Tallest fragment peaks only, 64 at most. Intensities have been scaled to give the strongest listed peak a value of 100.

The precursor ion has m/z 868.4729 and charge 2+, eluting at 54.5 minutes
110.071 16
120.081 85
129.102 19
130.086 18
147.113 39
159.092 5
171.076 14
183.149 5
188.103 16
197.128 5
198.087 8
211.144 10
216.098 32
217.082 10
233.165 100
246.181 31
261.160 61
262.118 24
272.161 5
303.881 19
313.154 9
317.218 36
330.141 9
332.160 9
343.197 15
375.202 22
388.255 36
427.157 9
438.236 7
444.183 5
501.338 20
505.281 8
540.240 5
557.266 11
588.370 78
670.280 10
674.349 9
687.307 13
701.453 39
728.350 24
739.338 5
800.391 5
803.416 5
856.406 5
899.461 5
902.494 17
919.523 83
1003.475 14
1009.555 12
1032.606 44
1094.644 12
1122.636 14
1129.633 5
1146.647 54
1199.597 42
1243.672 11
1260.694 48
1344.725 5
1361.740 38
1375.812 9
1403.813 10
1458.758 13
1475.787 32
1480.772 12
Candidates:
#1 IFNTNNLW[+31.9898]ISLAAVK	probable, 90%
Modifications: dioxidation on W8
Calculated mass: 1734.9305 Da
Error: +0.4 ppm
Intensity explained: 78%
Cleavages seen: 13 of 14
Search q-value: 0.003
Neutral mass: 1734.931 Da
Fragment ions:
110.071 16 ?
120.081 85 imm F
129.102 19 y1-H2O+
130.086 18 y1-NH3+
147.113 39 y1+
159.092 5 imm W
171.076 14 ?
183.149 5 ?
188.103 16 internal NT-CO
197.128 5 ?
198.087 8 internal NT-H2O
211.144 10 ?
216.098 32 internal NT
217.082 10 ?
233.165 100 a2+
246.181 31 y2+
261.160 61 b2+
262.118 24 internal FN
272.161 5 internal SLA
303.881 19 ?
313.154 9 ?
317.218 36 y3+
330.141 9 internal NTN
332.160 9 internal LW[+31.9898]
343.197 15 internal SLAA
375.202 22 b3+
388.255 36 y4+
427.157 9 ?
438.236 7 ?
444.183 5 internal NTNN
501.338 20 y5+
505.281 8 ?
540.240 5 ?
557.266 11 ?
588.370 78 y6+
670.280 10 ?
674.349 9 ?
687.307 13 b6-NH3+
701.453 39 y7+
728.350 24 ?
739.338 5 ?
800.391 5 b7-NH3+
803.416 5 y14-NH3++
856.406 5 ?
899.461 5 ?
902.494 17 y8-NH3+
919.523 83 y8+
1003.475 14 ?
1009.555 12 ?
1032.606 44 y9+
1094.644 12 ?
1122.636 14 ?
1129.633 5 y10-NH3+
1146.647 54 y10+
1199.597 42 ?
1243.672 11 y11-NH3+
1260.694 48 y11+
1344.725 5 y12-NH3+
1361.740 38 y12+
1375.812 9 ?
1403.813 10 ?
1458.758 13 y13-NH3+
1475.787 32 y13+
1480.772 12 ?

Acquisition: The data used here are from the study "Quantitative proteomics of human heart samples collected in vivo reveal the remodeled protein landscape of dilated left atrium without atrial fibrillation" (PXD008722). The biological material was derived from Homo sapiens. Recorded for this sample: material: right atrium biopsy; clinical group: mitral valve regurgitation; fraction: 7. The proteins underwent trypsin digestion. Acquired on Q Exactive with HCD.